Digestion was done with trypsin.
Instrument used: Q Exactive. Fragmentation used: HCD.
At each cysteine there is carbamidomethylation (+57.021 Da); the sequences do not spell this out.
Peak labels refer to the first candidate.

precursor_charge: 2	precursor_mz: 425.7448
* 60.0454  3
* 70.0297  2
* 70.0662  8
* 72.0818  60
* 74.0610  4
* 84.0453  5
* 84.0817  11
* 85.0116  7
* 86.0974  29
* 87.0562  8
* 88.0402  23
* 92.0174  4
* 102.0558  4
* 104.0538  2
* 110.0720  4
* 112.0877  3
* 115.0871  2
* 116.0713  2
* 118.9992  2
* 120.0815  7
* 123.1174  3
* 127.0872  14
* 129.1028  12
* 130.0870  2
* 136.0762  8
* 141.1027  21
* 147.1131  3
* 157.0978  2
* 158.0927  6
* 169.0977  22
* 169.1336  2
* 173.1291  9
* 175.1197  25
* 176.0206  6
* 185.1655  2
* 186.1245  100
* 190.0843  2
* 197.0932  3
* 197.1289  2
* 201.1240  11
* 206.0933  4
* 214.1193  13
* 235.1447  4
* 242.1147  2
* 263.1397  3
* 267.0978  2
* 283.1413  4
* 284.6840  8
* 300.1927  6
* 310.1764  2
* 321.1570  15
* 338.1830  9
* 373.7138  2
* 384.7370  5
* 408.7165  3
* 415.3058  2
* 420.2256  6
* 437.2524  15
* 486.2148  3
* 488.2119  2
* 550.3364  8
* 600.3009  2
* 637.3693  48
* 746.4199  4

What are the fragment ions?
y(1)	175.12
y(2)	338.18
y(3)	437.25
y(4)	550.34
y(5)	637.37
b(2)	214.12
y(1)-NH3	158.09
y(2)-NH3	321.16
y(3)-NH3	420.23
b(2)-NH3	197.09
b(3)-H2O	283.14
a(1)	87.06
a(2)	186.12
internal SI-CO	173.13
internal SI	201.12
internal VY-CO	235.14
internal VY	263.14
internal VSI	300.19
imm. S	60.05
imm. V	72.08
imm. L/I	86.10
imm. R-NH3	112.09
imm. Y	136.08

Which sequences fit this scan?
NVSIVYR, very strong

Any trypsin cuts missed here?
Missed sites: 0.